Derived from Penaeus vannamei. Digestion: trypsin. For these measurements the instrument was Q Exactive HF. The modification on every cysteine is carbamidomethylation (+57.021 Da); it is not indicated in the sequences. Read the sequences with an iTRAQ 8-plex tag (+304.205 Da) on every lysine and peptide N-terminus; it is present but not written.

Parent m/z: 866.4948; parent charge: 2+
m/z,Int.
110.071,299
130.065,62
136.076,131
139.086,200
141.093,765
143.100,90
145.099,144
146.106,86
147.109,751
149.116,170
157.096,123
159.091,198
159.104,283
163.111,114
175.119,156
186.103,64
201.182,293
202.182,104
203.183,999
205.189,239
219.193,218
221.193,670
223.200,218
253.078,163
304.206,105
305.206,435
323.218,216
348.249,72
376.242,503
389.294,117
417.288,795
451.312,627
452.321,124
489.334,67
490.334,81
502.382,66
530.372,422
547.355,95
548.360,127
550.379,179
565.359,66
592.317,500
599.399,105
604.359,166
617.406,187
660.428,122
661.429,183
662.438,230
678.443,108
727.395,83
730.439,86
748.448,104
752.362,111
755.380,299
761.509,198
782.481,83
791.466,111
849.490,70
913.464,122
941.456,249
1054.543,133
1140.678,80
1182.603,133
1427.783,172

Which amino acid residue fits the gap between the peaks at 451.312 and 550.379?
Observed difference: 99.067. Matching residue: valine (V). Residue mass: 99.068.

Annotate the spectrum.
136.08 = imm(Y); 159.09 = imm(W); 348.25 = a1; 376.24 = b1; 451.31 = y1; 550.38 = y2; 592.32 = b3; 660.43 = y3-H2O; 678.44 = y3; 755.38 = b4; 913.46 = a5; 941.46 = b5; 1054.54 = b6; 1140.68 = y6; 1182.60 = b7

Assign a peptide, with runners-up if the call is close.
ATDYWLQVK, probability 99%

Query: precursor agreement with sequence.
Theoretical m/z 866.4981; mass error -3.8 ppm.

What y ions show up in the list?
y1, y2, y3 and y6.

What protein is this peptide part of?
lysozyme (C7M84_005192, Q20AT0), residues 119 to 127.

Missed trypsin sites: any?
No missed sites.